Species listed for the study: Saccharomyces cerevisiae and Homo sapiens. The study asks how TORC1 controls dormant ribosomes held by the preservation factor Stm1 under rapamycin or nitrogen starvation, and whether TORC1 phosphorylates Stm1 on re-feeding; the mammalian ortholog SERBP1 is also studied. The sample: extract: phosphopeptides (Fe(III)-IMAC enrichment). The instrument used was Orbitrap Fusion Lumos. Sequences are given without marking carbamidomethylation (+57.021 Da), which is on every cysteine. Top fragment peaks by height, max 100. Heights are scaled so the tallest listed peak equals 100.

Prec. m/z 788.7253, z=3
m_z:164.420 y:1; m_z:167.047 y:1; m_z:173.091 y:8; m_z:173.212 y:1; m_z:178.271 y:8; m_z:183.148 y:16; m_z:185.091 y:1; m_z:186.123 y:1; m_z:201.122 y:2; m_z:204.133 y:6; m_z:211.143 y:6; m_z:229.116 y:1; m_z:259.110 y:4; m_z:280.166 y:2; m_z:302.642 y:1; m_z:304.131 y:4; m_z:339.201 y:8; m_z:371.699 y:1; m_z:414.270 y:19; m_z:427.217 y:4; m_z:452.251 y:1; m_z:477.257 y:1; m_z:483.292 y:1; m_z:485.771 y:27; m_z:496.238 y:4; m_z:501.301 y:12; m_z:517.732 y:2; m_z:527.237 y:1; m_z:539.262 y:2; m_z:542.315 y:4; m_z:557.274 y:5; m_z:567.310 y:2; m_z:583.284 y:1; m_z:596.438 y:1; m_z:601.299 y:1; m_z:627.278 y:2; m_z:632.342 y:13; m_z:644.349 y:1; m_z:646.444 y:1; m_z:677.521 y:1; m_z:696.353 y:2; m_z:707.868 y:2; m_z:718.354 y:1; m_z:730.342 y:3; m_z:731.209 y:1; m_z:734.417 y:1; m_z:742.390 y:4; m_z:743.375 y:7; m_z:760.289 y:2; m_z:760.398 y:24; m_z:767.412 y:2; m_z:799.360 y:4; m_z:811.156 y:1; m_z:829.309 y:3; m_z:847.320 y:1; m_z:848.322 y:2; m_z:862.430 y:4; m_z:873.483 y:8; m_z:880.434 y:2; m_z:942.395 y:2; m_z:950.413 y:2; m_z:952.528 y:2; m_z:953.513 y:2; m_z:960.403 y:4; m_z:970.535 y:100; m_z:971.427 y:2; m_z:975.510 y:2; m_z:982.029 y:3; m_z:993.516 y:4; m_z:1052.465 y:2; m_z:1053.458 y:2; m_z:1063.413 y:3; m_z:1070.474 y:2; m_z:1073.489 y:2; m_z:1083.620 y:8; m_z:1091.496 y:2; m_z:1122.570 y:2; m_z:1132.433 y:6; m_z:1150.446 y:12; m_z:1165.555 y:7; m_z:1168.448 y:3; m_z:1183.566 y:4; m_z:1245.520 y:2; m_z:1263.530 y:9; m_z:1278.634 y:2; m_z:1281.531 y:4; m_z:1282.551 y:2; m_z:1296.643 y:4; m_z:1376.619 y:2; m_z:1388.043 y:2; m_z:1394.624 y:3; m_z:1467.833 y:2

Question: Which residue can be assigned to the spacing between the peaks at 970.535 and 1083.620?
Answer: Gap: 113.085 | Match: leucine or isoleucine (L/I) | Residue mass: 113.084

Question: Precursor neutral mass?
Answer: Multiplying (m/z − 1.00728) by 3 gives a neutral mass of 2363.154 Da.

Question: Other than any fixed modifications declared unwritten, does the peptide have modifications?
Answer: Yes, namely phosphorylation on S8.

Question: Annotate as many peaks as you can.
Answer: 173.091 = b2+; 183.148 = int LP-CO; 185.091 = int PS; 186.123 = y2-H2O+; 201.122 = int SL; 204.133 = y2+; 211.143 = int LP; 304.131 = b3+; 339.201 = int PIQ; 371.699 = y7-H2O++; 414.270 = y4+; 427.217 = int PSLE; 477.257 = y9-NH3++; 483.292 = y5-H2O+; 485.771 = y9++; 501.301 = y5+; 542.315 = y10++; 557.274 = int PIQMS; 583.284 = b6-H2O+; 601.299 = b6+; 632.342 = y6+; 730.342 = b7+; 734.417 = y14++; 742.390 = y7-H2O+; 743.375 = y7-NH3+; 760.398 = y7+; 799.360 = b8-H3PO4+; 873.483 = y8+; 952.528 = y9-H2O+; 953.513 = y9-NH3+; 970.535 = y9+; 982.029 = y19-H3PO4++; 1063.413 = b10-H2O+; 1070.474 = b11-H3PO4+; 1083.620 = y10+; 1150.446 = b11-H2O+; 1168.448 = b11+; 1183.566 = b12-H3PO4+; 1263.530 = b12-H2O+; 1281.531 = b12+; 1282.551 = b12+ isotope; 1296.643 = b13-H3PO4+; 1376.619 = b13-H2O+; 1394.624 = b13+

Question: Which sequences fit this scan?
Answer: TAMPSLES(+79.97)PSSLLPIQMSPLGK
Probability correct: 0.98